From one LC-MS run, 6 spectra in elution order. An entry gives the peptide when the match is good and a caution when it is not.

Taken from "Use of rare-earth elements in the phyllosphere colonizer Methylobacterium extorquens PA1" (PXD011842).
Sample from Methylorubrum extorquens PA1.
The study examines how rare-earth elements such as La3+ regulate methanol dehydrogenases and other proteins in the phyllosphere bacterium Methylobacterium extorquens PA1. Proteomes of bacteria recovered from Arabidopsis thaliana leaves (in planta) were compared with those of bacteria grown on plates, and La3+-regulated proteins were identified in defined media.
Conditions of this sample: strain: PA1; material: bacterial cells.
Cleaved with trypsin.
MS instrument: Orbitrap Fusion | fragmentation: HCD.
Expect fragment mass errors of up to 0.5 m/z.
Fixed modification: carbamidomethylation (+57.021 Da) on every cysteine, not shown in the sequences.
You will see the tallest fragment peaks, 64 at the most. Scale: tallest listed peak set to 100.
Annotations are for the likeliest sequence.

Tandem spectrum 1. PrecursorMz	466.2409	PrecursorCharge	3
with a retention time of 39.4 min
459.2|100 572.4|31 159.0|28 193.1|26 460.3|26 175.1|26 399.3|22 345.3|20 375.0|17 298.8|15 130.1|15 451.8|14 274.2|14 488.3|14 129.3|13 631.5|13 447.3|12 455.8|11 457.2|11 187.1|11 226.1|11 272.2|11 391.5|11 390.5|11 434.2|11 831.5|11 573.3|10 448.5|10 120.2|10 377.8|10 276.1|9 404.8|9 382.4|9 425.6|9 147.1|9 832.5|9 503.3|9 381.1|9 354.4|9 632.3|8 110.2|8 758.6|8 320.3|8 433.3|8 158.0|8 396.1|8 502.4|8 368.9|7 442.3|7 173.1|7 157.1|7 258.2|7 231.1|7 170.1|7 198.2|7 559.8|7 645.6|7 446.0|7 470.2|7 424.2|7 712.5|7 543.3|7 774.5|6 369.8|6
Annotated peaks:
y1 +R	175.1
y2 +V	274.2
y3 +A	345.3
y3++	173.1
y4 +N	459.2
y5 +L	572.4
b2++ +[Carbamyl]-SK	130.1
b3 +H	396.1
b5++ +QD	320.3
y1-H2O	157.1
y1-NH3	158.0
y4-NH3	442.3
a2	231.1
W immonium	159.0
y4 isotope	460.3
y5 isotope	573.3
Assignment: [Carbamyl]-SKHQDWLNAVR, probability 75%; alternatively SK[Carbamyl]HQDWLNAVR, probability 5%

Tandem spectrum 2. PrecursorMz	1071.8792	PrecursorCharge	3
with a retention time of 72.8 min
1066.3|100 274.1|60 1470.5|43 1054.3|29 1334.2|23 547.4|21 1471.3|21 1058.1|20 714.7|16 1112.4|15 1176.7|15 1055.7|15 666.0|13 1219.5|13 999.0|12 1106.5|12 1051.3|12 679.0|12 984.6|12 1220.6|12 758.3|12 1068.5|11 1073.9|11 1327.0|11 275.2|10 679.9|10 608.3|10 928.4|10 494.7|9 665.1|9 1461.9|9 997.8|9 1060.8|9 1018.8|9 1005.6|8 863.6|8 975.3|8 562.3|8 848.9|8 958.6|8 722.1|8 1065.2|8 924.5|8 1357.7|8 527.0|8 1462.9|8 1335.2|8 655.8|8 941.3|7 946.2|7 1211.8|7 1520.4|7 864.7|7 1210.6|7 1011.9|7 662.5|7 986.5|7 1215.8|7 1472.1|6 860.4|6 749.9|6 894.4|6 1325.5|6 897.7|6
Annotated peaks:
y2 +VR	274.1
y10	1106.5
y11 +L	1219.5
y12++ +H	679.0
b5	562.3
b7 +PV	758.3
b9 +EV	986.5
b11++ +TQ	608.3
b13++ +IV	714.7
b18++	997.8
b27++	1470.5
b22-H2O++	1210.6
y11 isotope	1220.6
Assignment: YANGRPVEVTQIVLSTQHLDESLDSADVR isolated at M+1, probability 65%; alternatively YANGRPVEVTQIVLSTQ[Deamidated]HLDESLDSADVR, probability 20%

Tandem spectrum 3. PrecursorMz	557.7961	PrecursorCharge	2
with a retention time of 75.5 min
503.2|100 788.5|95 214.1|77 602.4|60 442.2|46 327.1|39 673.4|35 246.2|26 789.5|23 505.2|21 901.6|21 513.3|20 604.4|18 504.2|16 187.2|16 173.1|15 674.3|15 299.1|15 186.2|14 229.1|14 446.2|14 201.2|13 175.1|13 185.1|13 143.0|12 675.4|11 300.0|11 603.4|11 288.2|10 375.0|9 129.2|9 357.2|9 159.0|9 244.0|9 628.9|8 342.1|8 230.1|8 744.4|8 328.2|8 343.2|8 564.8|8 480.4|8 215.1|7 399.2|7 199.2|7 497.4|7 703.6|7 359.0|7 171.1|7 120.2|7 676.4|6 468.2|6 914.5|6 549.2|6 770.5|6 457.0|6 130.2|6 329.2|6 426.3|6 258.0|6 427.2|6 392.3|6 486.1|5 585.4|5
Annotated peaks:
y1 +R	175.1
y2 +A	246.2
y4 +AE	446.2
y5 +G	503.2
y6 +V	602.4
y7 +A	673.4
y8 +D	788.5
y9 +I	901.6
b2 +[Carbamyl]-GL	214.1
b3 +I	327.1
b4 +D	442.2
b5 +A	513.3
y2-NH3	229.1
y3-H2O	357.2
y5-NH3	486.1
y8-H2O	770.5
a2	186.2
a3	299.1
y5 isotope	504.2
y6 isotope	603.4
y7 isotope	674.3
y8 isotope	789.5
Assignment: [Carbamyl]-GLIDAVGAEAR, probability 90%

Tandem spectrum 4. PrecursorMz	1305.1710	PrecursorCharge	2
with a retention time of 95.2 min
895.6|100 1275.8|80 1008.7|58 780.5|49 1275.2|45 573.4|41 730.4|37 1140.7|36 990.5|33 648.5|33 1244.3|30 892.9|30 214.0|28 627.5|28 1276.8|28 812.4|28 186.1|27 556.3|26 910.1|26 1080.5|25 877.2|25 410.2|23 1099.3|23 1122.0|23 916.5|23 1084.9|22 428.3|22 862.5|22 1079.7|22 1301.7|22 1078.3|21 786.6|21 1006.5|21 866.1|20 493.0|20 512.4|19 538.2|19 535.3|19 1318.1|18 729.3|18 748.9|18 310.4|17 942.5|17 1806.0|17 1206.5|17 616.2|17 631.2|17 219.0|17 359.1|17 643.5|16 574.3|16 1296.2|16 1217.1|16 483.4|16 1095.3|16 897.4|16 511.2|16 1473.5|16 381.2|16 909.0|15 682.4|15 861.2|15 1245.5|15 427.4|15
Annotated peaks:
y7	780.5
y8 +N[Deamidated]	895.6
y9 +L	1008.7
y10 +A	1079.7
y12 +PV	1275.8
y18	1806.0
b2 +NV	214.0
b4 +LT	428.3
b6 +YG	648.5
y9-H2O	990.5
b3-NH3	310.4
b4-H2O	410.2
b5-H2O	573.4
b6-NH3	631.2
b7-H2O	729.3
b7-NH3	730.4
b8-H2O	786.6
a2	186.1
prec-H2O++	1296.2
y12 isotope	1276.8
Assignment: NVLTYGVGGSLDSAPVALN[Deamidated]STANFLK, probability 85%

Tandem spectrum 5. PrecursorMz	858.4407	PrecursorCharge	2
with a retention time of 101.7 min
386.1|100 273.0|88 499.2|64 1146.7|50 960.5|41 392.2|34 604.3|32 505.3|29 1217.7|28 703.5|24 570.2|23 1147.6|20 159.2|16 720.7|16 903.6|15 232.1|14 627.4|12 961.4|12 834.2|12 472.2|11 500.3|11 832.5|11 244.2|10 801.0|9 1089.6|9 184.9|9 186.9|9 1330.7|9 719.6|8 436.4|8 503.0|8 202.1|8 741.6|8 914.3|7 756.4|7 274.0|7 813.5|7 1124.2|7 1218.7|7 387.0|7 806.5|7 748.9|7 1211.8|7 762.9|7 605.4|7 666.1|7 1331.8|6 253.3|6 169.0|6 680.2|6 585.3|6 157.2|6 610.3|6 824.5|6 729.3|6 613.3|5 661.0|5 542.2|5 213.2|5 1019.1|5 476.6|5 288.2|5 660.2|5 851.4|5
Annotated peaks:
y2 +GR	232.1
y3 +C	392.2
y4 +L	505.3
y5 +V	604.3
y6 +V	703.5
y7 +E	832.5
y8 +A	903.6
y9 +G	960.5
y10 +E	1089.6
y11 +G	1146.7
y12 +A	1217.7
y13 +L	1330.7
y13++	666.1
b2 +[Carbamyl]-SA	202.1
b3 +A	273.0
b4 +L	386.1
b5 +L	499.2
b6 +A	570.2
b7 +G	627.4
b8 +E	756.4
b9 +G	813.5
b13	1211.8
y1-H2O	157.2
b4 isotope	387.0
b5 isotope	500.3
y5 isotope	605.4
y9 isotope	961.4
y11 isotope	1147.6
y12 isotope	1218.7
y13 isotope	1331.8
Assignment: [Carbamyl]-SAALLAGEGAEVVLCGR, probability 90%

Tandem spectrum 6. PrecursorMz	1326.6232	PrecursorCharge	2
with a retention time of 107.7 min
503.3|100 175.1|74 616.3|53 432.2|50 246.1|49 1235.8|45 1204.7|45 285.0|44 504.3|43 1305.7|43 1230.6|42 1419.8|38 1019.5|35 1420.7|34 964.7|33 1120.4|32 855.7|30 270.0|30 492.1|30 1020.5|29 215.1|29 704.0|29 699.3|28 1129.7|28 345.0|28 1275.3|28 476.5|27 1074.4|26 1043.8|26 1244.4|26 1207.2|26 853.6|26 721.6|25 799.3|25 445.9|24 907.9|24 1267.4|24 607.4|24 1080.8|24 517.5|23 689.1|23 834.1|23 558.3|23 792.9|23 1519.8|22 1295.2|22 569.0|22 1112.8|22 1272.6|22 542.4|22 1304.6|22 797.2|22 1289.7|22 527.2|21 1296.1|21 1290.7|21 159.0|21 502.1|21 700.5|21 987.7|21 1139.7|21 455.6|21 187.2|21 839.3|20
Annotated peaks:
y1 +R	175.1
y2 +A	246.1
y3 +W	432.2
y4 +A	503.3
y5 +I	616.3
b2 +DV	215.1
b5 +EAS	502.1
a2	187.2
W immonium	159.0
y4 isotope	504.3
Assignment: DVEASGFQWLVADDSDNSVIAWAR isolated at M+1, probability 85%